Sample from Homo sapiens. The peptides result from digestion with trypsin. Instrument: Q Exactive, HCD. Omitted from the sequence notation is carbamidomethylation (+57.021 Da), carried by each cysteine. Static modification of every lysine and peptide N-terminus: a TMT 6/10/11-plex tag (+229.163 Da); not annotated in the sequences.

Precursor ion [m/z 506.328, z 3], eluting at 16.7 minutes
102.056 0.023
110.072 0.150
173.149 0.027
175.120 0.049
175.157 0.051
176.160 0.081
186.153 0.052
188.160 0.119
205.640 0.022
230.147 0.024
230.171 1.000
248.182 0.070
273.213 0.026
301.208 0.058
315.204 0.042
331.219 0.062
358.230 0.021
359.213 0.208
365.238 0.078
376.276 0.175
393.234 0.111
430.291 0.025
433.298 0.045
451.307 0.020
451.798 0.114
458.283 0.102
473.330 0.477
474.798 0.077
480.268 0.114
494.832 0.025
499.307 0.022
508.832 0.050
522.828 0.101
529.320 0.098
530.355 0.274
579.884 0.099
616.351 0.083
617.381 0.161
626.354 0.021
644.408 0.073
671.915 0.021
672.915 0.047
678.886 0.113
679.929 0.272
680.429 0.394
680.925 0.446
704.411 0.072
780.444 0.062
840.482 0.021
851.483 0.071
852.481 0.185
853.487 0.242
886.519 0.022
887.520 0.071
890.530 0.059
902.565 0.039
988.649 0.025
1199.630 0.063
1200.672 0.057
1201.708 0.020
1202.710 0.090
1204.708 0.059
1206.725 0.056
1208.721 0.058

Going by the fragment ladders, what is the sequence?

The precursor, m/z 506.328 with charge state 3+, has neutral mass 1515.962 Da.

y fragments, read from the C-terminus, starting with one water and one proton (19.018):
y1 376.276: +357.258 = K(+229.16)
y2 473.330: +97.054 = P
y(n) 988.649: +515.319 = an unassigned stretch
Spacing between the final y ion and MH+: 528.32 = a gap consistent with L/I + W, after taking off the terminal +229.16

From the N-terminus, the b series, with one proton (1.007) as its origin:
b1 359.213: +358.206 = E with the terminal +229.16
b2 458.283: +99.070 = V
b3 529.320: +71.037 = A
b4 616.351: +87.031 = S

Given the precursor mass, the b ion at 616.351 and the y ion at 473.330 break bonds that are 428.30 apart: a gap consistent with A + K(+229.16)

So far the sequence reads EVAS[428.30]PK, with masses in place of the unread parts.

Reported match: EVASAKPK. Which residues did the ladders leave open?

428.30 Da is AK(tmt), whose residues add up to 428.295.
Total: 1515.959 Da calculated, 1515.962 Da from the precursor.

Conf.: confident
Assigned peaks:
102.06,imm(E)
230.17,tag ion
331.22,a1
359.21,b1
376.28,y1
430.29,a2
458.28,b2
473.33,y2
494.83,y5^2
522.83,b6^2
529.32,b3
530.36,y6^2
579.88,y7^2
616.35,b4
988.65,y5